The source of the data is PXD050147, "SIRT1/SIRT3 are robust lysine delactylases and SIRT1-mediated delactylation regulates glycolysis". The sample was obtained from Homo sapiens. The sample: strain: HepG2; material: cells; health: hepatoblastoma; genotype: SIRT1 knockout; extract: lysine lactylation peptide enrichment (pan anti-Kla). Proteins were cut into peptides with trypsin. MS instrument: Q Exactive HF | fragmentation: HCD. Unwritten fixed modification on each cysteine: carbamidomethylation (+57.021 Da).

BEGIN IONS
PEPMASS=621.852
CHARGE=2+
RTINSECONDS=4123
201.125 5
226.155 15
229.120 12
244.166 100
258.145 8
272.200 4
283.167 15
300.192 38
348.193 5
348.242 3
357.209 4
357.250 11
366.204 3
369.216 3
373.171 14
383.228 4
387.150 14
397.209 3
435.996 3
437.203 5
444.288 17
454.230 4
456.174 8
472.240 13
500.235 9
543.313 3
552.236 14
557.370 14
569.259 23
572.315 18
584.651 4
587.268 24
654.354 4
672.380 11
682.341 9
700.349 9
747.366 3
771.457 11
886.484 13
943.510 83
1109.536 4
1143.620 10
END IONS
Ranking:
  VK[+72.0211]GDVDISLPK [more likely than not, 75%]
Measured neutral mass: 1241.689 Da
Peak identities: int IS 201.125, y2-H2O 226.155, int DI 229.120, y2 244.166, int K[+72.0211]G 258.145, a2 272.200, b2-NH3 283.167, b2 300.192, b3 357.209, y3 357.250, int K[+72.0211]GD 373.171, int GDVD 387.150, y4 444.288, b4-H2O 454.230, b4 472.240, y5 557.370, y10++ 572.315, y6 672.380, y7 771.457, y8 886.484, y9 943.510, y10 1143.620